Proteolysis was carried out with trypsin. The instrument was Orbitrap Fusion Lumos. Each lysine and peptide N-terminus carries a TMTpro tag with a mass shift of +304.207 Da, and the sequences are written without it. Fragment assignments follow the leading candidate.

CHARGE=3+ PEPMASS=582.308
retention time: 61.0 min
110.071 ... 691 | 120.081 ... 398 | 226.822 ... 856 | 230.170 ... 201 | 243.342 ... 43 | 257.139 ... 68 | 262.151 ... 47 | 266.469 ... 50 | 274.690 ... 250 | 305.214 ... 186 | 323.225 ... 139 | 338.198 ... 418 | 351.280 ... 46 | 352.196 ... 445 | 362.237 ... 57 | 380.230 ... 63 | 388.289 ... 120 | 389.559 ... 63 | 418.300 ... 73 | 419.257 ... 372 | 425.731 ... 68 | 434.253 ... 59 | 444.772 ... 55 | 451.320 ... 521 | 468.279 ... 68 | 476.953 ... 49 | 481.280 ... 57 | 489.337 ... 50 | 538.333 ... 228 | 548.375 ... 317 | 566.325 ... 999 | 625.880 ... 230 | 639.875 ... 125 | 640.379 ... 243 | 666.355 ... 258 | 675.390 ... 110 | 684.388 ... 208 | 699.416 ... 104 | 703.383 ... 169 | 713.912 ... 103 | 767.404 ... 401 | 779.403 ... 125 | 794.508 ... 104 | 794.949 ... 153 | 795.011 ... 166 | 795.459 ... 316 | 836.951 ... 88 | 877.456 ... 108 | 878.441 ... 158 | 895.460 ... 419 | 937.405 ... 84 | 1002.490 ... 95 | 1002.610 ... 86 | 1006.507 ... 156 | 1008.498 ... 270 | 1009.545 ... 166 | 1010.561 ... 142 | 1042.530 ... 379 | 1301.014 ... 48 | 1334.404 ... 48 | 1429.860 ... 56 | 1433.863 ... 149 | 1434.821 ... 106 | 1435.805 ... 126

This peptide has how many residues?
12 residues.

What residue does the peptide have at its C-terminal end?
Arginine (R)

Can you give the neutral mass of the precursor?
Computed: 1743.902 Da. Method: (m/z − 1.00728) × 3.

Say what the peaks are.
{"666.355": "y6", "767.404": "y7", "895.460": "y8", "1042.530": "y9", "419.257": "b1", "566.325": "b2", "703.383": "b3", "352.196": "b3^2", "425.731": "b4^2", "877.456": "y8-H2O", "878.441": "y8-NH3", "538.333": "a2", "675.390": "a3", "110.071": "Imm-H", "120.081": "Imm-F", "305.214": "intact tag"}

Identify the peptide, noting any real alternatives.
NFHFQTGGYLTR
Estimated confidence: secure, 99%

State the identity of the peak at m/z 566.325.
The m/z 566.325 peak is b2, meaning the first 2 residues (NF), charge 1+.

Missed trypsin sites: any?
None were missed.

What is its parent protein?
Ubiquinone/menaquinone biosynthesis protein (Bd2350, Q6MKN8), residues 138 to 149.

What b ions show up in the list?
b1, b2, b3 and b4.